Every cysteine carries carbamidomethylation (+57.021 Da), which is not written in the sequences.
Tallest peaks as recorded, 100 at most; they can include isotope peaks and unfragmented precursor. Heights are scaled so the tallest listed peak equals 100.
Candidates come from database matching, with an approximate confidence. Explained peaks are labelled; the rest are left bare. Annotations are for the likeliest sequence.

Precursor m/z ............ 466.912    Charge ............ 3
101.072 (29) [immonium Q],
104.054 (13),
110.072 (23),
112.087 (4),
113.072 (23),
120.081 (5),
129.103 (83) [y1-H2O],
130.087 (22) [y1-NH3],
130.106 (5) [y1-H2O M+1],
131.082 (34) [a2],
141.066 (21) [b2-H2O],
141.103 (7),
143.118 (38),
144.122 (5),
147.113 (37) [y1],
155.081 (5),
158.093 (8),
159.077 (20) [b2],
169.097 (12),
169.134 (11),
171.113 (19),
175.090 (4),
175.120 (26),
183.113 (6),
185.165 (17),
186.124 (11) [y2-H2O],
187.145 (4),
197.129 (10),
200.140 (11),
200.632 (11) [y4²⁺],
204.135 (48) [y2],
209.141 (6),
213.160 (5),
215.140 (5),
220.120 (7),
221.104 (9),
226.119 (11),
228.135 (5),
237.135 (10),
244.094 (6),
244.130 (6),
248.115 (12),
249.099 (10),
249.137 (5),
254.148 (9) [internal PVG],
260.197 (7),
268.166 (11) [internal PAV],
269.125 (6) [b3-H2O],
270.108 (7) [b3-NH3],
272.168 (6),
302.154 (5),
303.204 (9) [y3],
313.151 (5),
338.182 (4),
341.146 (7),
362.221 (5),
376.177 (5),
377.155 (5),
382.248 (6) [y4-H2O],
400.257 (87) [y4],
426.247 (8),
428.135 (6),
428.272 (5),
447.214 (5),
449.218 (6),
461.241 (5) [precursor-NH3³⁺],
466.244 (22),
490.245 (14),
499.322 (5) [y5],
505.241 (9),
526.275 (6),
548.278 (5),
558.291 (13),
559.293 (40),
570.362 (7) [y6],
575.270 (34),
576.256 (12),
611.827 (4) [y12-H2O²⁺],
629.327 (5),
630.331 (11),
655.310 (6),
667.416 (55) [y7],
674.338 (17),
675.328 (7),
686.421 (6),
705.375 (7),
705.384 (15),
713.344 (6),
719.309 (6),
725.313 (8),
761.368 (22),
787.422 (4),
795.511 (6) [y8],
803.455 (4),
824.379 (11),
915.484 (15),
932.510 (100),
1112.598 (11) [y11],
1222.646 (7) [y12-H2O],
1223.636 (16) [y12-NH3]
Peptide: GTQDSDKPAVPVGK
Certainty: confident, 99%
Molecular formula: C59H99N17O22
Theoretical neutral mass: 1397.7151 Da
Matched intensity: 41%
Measured neutral mass: 1397.714 Da
Stretches of unproven order: G1-T2, D4-D6

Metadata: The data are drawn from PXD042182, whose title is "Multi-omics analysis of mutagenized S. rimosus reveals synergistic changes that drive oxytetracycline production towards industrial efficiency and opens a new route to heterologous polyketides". organism=Streptomyces rimosus subsp. rimosus. Experimental condition: material: cells. The protein sample was treated with trypsin for digestion. The peptides were measured on Q Exactive HF. Charge deconvolution was applied to those fragments whose charge was readable.